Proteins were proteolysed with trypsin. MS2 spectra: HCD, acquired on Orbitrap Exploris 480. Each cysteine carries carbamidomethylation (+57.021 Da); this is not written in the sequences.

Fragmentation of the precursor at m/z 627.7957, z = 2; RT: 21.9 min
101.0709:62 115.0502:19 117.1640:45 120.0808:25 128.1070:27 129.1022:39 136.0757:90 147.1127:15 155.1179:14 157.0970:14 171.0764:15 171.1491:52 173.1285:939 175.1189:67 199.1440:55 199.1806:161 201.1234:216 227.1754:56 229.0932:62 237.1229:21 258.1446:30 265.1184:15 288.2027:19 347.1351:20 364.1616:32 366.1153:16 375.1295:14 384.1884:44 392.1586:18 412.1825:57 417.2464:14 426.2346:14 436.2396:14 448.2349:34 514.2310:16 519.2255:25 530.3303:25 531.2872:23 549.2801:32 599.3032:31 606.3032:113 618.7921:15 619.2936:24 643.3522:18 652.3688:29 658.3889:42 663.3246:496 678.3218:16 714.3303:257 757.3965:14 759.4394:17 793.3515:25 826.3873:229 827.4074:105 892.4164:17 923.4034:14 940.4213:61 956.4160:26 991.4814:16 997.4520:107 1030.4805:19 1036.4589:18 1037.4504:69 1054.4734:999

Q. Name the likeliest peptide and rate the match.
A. TVGGNYGGTCLR (99%)

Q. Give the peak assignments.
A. {"internal GG": 115.0502, "internal VG-CO": 129.1022, "Imm-Y": 136.0757, "internal VG": 157.0970, "a_2": 173.1285, "y_1": 175.1189, "b_2": 201.1234, "internal GGN": 229.0932, "b_3": 258.1446, "y_2": 288.2027, "internal GGNY": 392.1586, "b_5-NH3": 412.1825, "y_3": 448.2349, "y_10-NH3^2": 519.2255, "y_4": 549.2801, "y_5": 606.3032, "precursor-H2O^2": 618.7921, "y_6": 663.3246, "y_7": 826.3873, "y_8-NH3": 923.4034, "y_9": 997.4520, "y_10-H2O": 1036.4589, "y_10-NH3": 1037.4504, "y_10": 1054.4734}